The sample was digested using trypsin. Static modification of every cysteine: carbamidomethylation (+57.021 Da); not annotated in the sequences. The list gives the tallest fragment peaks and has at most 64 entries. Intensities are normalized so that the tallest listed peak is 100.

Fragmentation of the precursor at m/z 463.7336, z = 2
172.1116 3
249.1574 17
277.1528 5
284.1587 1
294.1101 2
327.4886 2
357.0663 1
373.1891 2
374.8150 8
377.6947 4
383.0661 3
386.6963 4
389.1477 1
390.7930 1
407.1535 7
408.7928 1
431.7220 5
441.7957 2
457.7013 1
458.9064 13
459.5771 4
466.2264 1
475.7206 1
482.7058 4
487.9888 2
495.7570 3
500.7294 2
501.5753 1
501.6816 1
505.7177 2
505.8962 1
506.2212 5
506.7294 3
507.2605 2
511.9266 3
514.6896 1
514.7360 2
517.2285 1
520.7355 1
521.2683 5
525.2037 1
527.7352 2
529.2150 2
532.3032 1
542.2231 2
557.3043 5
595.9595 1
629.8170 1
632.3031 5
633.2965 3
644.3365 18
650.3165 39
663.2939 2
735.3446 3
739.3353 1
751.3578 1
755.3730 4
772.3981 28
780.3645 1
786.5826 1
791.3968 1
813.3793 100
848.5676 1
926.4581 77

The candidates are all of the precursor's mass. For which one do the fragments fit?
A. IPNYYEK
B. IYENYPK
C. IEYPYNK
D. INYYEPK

Choose B, IYENYPK. Compare the matched b and y ions: 2 for A, 5 for B, 3 for C and 2 for D.

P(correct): 85%
Peaks accounted for: 249.16 a2, 277.15 b2, 389.15 int(YEN-H2O), 407.15 int(YEN), 521.27 y4, 632.30 y5-H2O, 633.30 y5-NH3, 650.32 y5, 780.36 b6, 813.38 y6, 926.46 precursor